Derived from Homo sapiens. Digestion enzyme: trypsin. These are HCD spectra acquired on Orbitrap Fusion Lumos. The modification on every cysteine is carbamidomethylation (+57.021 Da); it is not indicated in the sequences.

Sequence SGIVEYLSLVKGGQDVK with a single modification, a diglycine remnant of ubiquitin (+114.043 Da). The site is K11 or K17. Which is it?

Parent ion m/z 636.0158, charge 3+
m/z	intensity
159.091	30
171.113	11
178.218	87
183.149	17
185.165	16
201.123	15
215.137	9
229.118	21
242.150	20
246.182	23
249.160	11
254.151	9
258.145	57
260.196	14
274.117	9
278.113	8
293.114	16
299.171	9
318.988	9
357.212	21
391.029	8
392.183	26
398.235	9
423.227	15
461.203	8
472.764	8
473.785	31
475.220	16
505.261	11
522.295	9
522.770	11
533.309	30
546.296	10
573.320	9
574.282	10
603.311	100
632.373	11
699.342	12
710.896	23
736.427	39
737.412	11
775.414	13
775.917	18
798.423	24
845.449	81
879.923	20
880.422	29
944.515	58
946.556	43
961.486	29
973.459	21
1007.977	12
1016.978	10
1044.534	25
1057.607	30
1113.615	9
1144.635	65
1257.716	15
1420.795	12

K11 is the site: SGIVEYLSLVK[GG]GGQDVK. Fits K11, not K17: y2 at 246.182 and y5 at 546.296.

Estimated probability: 0.99
Interpreted peaks: y2 246.18, y5 546.30, y6 603.31, y7 845.45, y7^2 423.23, y8 944.52, y8^2 472.76, y9 1057.61, y10 1144.64, y11 1257.72, y12 1420.80, y12^2 710.90, y13^2 775.41, b3 258.15, b4 357.21, int. VEY 392.18, y13^2 M+1 775.92